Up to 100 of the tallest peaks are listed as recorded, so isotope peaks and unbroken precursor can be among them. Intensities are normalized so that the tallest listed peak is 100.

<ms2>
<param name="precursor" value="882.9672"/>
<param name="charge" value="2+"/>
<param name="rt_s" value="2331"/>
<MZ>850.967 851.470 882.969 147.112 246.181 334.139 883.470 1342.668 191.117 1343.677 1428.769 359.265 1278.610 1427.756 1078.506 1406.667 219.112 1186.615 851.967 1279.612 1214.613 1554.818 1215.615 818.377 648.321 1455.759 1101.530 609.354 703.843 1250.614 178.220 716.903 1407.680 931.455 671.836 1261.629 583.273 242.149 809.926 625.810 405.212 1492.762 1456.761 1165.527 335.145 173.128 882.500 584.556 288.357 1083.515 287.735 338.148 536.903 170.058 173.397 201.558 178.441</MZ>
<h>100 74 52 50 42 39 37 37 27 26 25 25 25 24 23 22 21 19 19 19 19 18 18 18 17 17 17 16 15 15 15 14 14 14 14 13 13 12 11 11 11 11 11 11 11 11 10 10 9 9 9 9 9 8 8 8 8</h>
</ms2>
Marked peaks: 147.112 = y1 | 246.181 = y2 | 359.265 = y3 | 609.354 = y10²⁺ | 219.112 = b2 | 334.139 = b3 | 818.377 = b7 | 931.455 = b8 | 1165.527 = b10 | 583.273 = b10²⁺ | 1278.610 = b11 | 1406.667 = b12 | 703.843 = b12²⁺ | 1101.530 = b10-CH4SO | 1214.613 = b11-CH4SO | 1342.668 = b12-CH4SO | 1455.759 = b13-CH4SO | 1554.818 = b14-CH4SO | 191.117 = a2 | 1250.614 = a11 | 850.967 = precursor-CH4SO²⁺ | 882.969 = precursor²⁺ | 242.149 = int(LQ) | 335.145 = b3 M+1 | 851.470 = precursor-CH4SO²⁺ M+1 | 851.967 = precursor-CH4SO²⁺ M+2 | 883.470 = precursor²⁺ M+1 | 1215.615 = b11-CH4SO M+1 | 1279.612 = b11 M+1 | 1343.677 = b12-CH4SO M+1 | 1407.680 = b12 M+1 | 1456.761 = b13-CH4SO M+1
ID: FADVDNRLM(+15.99)SLQLVK
Chance of being right: 99%
Elemental formula: C77H129N21O24S
Calculated mass: 1763.9240 Da
Error: -2.4 ppm
Explained intensity: 73%
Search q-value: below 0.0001
Taxon: Flavobacterium johnsoniae
Stretches of unproven order: F1-A2, V4-D5, N6-R7, M9-S10

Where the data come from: The biological source of the sample is Flavobacterium johnsoniae UW101. Conditions of this sample: strain: UW101; extract: SDS-PAGE gel bands, trypsin digest. The peptides come from proteins digested with trypsin. These spectra were measured on Orbitrap Fusion Lumos.